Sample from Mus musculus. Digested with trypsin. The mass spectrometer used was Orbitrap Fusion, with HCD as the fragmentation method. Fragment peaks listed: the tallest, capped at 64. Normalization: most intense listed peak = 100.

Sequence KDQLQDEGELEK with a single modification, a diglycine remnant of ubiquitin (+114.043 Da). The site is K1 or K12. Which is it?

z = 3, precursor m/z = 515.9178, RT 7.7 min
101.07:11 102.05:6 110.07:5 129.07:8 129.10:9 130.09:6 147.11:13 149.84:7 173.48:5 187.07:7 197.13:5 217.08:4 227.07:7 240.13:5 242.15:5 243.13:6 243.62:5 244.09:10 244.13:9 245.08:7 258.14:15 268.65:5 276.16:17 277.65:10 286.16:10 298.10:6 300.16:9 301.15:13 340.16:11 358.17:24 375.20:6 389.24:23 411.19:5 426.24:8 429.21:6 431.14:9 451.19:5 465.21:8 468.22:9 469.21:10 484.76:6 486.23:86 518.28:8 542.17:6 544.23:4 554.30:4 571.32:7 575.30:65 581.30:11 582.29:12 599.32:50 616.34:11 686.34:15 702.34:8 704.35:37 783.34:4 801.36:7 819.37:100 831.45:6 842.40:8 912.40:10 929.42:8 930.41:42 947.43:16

Site: K1. Peptide: K[+114.0429]DQLQDEGELEK. The assignment to K1 agrees with b3+ at 486.23, y5+ at 575.30 and y7+ at 819.37, while the assignment to K12 does not.

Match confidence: 0.99
Ion assignments:
147.11 y1+ +K
276.16 y2+ +E
389.24 y3+ +L
518.28 y4+ +E
575.30 y5+ +G
704.35 y6+ +E
819.37 y7+ +D
947.43 y8+ +Q
358.17 b2+ +K[+114.0429]D
486.23 b3+ +Q
243.62 b3++
599.32 b4+ +L
842.40 b6+ +QD
129.10 y1-H2O+
130.09 y1-NH3+
258.14 y2-H2O+
686.34 y6-H2O+
801.36 y7-H2O+
929.42 y8-H2O+
930.41 y8-NH3+
465.21 y8-H2O++
340.16 b2-H2O+
468.22 b3-H2O+
469.21 b3-NH3+
581.30 b4-H2O+
582.29 b4-NH3+
571.32 a4+
187.07 int(EG)
217.08 int(DE-CO)
227.07 int(DE-H2O)
242.15 int(QL)
243.13 int(EL)
244.09 int(DQ)
245.08 int(DE)
300.16 int(GEL)
431.14 int(DEGE)
101.07 immonium Q
102.05 immonium E